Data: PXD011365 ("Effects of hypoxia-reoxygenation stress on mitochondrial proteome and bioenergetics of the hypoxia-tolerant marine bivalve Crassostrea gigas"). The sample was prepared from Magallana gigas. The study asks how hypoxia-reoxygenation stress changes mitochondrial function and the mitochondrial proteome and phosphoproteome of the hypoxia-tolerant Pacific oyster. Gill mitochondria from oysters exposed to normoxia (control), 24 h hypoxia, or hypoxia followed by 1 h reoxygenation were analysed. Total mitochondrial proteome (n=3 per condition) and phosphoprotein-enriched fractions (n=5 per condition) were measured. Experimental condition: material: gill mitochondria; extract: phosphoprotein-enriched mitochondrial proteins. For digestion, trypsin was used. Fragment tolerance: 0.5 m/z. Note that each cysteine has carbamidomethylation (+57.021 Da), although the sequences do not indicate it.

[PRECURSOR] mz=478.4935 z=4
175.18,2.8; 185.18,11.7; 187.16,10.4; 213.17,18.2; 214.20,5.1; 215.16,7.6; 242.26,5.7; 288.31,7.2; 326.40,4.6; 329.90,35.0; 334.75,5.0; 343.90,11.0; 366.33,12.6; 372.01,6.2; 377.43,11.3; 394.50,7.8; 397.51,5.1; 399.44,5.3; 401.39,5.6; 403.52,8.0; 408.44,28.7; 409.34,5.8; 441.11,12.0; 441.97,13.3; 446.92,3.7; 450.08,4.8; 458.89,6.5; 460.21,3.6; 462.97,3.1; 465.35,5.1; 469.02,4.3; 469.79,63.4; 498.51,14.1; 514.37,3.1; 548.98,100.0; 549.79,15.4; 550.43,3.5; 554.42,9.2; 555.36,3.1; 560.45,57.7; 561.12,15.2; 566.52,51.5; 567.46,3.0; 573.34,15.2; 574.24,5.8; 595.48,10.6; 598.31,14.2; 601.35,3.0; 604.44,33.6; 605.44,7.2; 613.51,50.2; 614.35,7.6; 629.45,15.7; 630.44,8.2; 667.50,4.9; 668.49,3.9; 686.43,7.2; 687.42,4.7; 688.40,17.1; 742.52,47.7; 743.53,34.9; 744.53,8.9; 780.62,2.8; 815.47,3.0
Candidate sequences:
#1 TLKDDLETIEGMKFDR 99%
PTMs: none
Calculated monoisotopic mass: 1909.9455 Da
Precursor mass error: -0.3 ppm
Intensity explained: 42%
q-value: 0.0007
Assigned peaks: y1 (175.18) | y6++ (377.43) | y7++ (441.97) | y8++ (498.51) | y9++ (548.98) | y9+++ (366.33) | y10++ (613.51) | y14+++ (566.52) | b2 (215.16) | b5 (573.34) | b6 (686.43) | b6++ (343.90) | b7 (815.47) | b7++ (408.44) | b8++ (458.89) | a2 (187.16) | y15+++ or y10-H2O++ (604.44) | b5 isotope (574.24)